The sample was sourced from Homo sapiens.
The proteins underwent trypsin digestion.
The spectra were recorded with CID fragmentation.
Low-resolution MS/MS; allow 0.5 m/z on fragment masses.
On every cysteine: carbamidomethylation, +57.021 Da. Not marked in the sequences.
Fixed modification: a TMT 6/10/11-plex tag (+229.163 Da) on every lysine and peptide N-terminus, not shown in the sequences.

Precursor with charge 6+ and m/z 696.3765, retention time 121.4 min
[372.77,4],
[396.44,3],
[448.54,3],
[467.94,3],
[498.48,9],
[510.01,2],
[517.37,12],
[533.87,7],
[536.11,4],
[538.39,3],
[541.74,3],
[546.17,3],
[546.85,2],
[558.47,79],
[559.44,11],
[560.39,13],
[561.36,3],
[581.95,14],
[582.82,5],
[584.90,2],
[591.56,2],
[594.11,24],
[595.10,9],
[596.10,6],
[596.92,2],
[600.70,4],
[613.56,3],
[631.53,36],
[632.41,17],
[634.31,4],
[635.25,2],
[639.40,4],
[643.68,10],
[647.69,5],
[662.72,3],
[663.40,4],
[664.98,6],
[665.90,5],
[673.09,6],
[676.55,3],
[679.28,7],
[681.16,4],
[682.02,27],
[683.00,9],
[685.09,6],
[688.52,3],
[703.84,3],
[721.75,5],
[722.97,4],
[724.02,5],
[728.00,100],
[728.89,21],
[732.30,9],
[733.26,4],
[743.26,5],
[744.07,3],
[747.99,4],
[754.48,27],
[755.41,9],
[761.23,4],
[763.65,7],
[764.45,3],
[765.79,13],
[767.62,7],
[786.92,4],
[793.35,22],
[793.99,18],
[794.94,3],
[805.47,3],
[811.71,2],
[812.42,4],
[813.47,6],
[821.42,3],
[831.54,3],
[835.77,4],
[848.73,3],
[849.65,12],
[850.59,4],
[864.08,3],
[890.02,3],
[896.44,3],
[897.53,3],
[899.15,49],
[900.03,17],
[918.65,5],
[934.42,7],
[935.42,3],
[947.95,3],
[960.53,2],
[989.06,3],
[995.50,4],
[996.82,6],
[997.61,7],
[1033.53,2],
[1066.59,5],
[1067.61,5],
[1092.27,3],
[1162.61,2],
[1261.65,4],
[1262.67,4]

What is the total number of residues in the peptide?
Number of residues: 33.

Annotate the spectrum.
560.39 = y3 +PSK; 558.47 = y6^2 +PTK; 594.11 = y7^2 +A; 643.68 = y8^2 +V; 728.00 = y17^3; 793.35 = y19^3 +PV; 805.47 = b5; 934.42 = b6 +E; 1033.53 = b7 +V; 1162.61 = b8 +E; 581.95 = b8^2; 1261.65 = b9 +V; 631.53 = b9^2; 682.02 = b10^2 +T; 849.65 = b13^2 +YDG; 899.15 = b14^2 +V; 517.37 = a3 or b7^2; 561.36 = y3 13C; 935.42 = b6 13C; 1262.67 = b9 13C

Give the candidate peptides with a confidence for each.
EEGPYEVEVTYDGVPVPGSPFPLEAVAPTKPSK
Est. probability: 0.99
Alternative assignments: none close

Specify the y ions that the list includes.
y3, y6, y7, y8, y17 and y19.